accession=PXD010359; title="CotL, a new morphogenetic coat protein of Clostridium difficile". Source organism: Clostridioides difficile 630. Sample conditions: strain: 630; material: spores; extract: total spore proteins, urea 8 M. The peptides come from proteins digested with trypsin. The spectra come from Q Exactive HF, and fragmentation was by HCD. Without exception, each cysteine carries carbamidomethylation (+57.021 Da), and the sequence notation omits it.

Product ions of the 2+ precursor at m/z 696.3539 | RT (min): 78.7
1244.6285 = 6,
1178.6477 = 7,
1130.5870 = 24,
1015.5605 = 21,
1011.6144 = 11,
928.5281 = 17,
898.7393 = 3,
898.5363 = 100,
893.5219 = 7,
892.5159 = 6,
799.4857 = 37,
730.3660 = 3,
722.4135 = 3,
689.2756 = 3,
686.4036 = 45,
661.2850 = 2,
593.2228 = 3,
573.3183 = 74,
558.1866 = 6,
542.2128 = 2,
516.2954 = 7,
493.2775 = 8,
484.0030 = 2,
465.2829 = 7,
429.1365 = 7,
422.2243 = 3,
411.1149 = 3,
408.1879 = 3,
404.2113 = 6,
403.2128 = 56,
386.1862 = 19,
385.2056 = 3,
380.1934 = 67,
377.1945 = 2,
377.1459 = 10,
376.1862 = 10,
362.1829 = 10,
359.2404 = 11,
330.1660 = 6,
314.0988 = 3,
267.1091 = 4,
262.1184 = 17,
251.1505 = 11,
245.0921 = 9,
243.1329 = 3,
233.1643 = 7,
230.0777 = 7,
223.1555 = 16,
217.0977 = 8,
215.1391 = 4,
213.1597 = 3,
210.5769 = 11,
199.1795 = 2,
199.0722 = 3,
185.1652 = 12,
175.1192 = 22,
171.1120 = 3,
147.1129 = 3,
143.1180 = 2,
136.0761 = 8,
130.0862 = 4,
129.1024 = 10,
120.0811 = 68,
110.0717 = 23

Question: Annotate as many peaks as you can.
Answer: y1 (175.1192), y3 (403.2128), y4 (516.2954), y5 (573.3183), y6 (686.4036), y7 (799.4857), y8 (928.5281), y9 (1015.5605), y10 (1130.5870), y11 (1244.6285), b2 (262.1184), b3 (377.1459), b5 (593.2228), y3-NH3 (386.1862), b2-NH3 (245.0921), b6-NH3 (689.2756), internal-IG-CO (143.1180), internal-IG (171.1120), internal-EL-CO (215.1391), internal-ND (230.0777), internal-EL (243.1329), internal-SEL (330.1660), F immonium (120.0811)

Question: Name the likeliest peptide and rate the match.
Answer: FNDSELIGIPMR
Confidence in the match: 99%

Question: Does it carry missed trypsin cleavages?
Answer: None.

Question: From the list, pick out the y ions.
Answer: y1, y3, y4, y5, y6, y7, y8, y9, y10 and y11.

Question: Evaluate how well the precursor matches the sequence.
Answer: From the calculated m/z, 696.3530, an error of +1.3 ppm follows.

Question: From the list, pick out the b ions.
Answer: b2, b3 and b5.